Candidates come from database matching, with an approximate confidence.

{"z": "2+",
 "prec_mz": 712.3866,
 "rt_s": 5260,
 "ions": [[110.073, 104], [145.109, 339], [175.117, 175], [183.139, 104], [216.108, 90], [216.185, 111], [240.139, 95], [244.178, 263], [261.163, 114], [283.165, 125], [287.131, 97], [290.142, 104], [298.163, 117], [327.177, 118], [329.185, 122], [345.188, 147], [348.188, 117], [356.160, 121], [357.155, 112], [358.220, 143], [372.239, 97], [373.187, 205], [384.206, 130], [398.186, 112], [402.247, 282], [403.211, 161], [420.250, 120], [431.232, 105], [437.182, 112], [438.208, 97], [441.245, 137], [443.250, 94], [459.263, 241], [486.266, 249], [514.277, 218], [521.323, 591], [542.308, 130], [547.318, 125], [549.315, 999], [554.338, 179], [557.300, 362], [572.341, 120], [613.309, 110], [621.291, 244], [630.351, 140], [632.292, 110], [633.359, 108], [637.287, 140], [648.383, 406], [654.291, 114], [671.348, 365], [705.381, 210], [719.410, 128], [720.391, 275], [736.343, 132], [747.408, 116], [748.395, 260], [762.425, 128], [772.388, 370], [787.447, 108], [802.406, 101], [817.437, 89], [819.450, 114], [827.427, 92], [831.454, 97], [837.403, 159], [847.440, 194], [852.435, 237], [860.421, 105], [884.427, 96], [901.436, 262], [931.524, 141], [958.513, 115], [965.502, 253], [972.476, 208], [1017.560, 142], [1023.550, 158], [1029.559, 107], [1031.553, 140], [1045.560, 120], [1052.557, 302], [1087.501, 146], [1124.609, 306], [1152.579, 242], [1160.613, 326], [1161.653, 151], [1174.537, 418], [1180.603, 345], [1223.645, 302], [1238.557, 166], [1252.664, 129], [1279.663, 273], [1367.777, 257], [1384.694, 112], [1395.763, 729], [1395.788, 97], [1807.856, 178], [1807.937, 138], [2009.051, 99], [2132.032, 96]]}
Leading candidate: [iTRAQ4plex]-VQSIFYPAAAGR, probability 90%
Calculated monoisotopic mass: 1422.7741 Da; Matched intensity: 17%; Bonds covered: 7 of 11; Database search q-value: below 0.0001; Protein's organism: Acidithiobacillus ferrooxidans; Precursor neutral mass: 1422.759 Da; Residues whose order the peaks leave open: P7-G11
Fragment ions: intact tag = 145.109, y(1) = 175.117, a(1) = 216.185, b(1) = 244.178, b(2) = 372.239, b(3) = 459.263, y(6) = 542.308, b(4)-H2O = 554.338, b(4) = 572.341, y(7) = 705.381, b(5) = 719.410, y(8) = 852.435, y(9) = 965.502, y(10) = 1052.557, y(11) = 1180.603

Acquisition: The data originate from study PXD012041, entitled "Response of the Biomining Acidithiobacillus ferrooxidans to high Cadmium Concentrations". The sample is from Acidithiobacillus ferrooxidans ATCC 53993. Recorded for this sample: strain: ATCC 53993; material: cells; itraq mix: control (114), adapted to 100 mM CdSO4 (115), 60 min shock in 75 mM CdSO4 (116). The peptides result from digestion with trypsin. The measurements were made on TripleTOF 5600.